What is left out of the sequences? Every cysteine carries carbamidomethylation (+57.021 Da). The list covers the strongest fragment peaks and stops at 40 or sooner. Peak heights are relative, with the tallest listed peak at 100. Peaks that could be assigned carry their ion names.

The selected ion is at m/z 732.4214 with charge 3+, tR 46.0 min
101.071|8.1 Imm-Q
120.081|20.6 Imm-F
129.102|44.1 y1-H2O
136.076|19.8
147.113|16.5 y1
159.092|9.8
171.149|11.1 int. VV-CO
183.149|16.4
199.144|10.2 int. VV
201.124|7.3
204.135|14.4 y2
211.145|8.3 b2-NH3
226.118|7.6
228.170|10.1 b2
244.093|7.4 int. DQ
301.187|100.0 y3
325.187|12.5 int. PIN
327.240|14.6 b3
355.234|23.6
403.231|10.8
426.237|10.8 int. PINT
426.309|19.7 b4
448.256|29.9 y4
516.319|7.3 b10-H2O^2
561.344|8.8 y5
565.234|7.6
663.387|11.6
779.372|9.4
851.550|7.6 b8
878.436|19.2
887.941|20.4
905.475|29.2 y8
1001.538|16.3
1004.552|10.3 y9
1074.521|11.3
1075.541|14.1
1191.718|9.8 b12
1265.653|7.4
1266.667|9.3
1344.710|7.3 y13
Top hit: VKVVPINTPTAAVDQTLFPGK (99%)
Formula: C101H167N25O29 | Calculated mass: 2194.2362 Da | Error: +2.8 ppm | Species: Homo sapiens | Precursor neutral mass: 2194.242 Da

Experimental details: The biological source of the sample is Homo sapiens. Recorded for this sample: strain: HEK293T; medium: DMEM with 10% fetal calf serum and 2 mM glutamine; method: Q Exactive, HCD, label-free. The enzyme used for digestion was trypsin. Fragmentation type: HCD.